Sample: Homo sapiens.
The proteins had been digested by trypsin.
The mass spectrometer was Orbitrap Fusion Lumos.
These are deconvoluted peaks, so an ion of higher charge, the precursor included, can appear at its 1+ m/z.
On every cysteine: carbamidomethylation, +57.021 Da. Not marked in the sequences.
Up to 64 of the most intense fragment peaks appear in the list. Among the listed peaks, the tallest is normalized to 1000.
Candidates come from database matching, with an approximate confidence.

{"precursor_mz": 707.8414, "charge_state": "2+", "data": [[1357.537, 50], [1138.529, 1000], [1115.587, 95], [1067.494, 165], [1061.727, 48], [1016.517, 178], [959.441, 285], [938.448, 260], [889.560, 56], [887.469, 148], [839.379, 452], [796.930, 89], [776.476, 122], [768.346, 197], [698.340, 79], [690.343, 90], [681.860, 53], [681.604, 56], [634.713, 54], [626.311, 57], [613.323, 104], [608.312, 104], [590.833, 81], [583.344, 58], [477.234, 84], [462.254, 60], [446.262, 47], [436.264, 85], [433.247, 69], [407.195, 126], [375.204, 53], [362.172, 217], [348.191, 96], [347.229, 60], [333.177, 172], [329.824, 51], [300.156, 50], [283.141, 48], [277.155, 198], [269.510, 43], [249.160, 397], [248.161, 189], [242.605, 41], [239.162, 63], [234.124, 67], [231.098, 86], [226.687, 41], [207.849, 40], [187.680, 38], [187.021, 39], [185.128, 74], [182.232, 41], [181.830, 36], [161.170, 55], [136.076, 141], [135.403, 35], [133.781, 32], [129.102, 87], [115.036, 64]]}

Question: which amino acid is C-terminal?
The residue is lysine (K).

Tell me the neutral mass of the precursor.
1413.668 Da, i.e. (m/z − 1.00728) × 2.

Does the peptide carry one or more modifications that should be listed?
Yes, this peptide has a heavy SILAC label on R11 and a heavy SILAC label on K12.

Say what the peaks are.
y3+ +DR[+10.0083]K[+8.0142] at 436.264; y5+ +GD at 608.312; y6+ +C at 768.346; y7+ +A at 839.379; y8+ +V at 938.448; y9+ +E at 1067.494; y10+ +A at 1138.529; y11++ +L at 626.311; b2+ +YL at 277.155; b3+ +A at 348.191; b4+ +E at 477.234; a2+ at 249.160; LA internal at 185.128; AEV internal at 300.156; Imm-Y at 136.076

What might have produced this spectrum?
YLAEVACGDDR[+10.0083]K[+8.0142]
Estimated confidence: confident, 99%

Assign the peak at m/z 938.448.
It is y8+ at m/z 938.448: the last 8 residues (VACGDDRK), charge 1+.

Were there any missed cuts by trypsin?
Missed cleavages: none.

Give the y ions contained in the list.
y3, y5, y6, y7, y8, y9, y10 and y11.

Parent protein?
14-3-3 protein theta (YWHAQ, P27348), residues 128 to 139.